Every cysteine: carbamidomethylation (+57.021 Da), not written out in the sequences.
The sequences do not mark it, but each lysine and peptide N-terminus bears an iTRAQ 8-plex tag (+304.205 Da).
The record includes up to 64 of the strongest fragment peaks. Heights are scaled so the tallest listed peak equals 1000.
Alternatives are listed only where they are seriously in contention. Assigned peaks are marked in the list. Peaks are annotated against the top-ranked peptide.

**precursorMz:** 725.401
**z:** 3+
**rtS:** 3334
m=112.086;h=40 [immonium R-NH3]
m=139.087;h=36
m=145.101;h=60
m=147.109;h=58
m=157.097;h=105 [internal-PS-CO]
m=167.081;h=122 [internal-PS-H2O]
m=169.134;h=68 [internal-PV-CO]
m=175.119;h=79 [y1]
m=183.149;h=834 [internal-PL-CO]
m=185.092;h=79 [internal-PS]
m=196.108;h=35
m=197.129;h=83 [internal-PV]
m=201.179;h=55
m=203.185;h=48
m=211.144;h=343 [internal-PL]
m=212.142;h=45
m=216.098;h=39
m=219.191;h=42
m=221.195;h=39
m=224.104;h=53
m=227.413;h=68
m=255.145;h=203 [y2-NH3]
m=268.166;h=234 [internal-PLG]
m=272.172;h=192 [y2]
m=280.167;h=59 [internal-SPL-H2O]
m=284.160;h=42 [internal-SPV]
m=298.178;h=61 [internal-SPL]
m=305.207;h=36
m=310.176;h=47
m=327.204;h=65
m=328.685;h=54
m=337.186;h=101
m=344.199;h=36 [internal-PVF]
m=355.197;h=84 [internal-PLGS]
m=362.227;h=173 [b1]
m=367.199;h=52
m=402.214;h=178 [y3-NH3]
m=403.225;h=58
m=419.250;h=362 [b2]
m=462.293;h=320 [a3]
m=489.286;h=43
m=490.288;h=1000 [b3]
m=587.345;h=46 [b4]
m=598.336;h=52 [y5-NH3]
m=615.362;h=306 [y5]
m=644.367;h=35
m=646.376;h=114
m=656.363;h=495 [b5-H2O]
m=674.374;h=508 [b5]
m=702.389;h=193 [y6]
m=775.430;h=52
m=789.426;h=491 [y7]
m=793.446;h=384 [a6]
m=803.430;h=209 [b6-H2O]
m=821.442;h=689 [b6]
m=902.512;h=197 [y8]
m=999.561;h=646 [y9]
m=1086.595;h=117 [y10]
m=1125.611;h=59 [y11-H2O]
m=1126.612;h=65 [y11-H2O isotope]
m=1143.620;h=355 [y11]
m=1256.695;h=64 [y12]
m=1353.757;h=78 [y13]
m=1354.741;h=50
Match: GGAPSFPLGSPLSSPVFPR
Confidence in the match: secure
Alternatives: none found
Theoretical neutral mass: 2173.1838 Da
Backbone bonds with an ion: 16 of 18

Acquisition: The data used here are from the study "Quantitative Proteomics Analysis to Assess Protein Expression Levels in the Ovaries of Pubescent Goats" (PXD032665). Origin (species): Capra hircus. The enzyme used for digestion was trypsin. Tandem mass spectra were obtained on Q Exactive HF.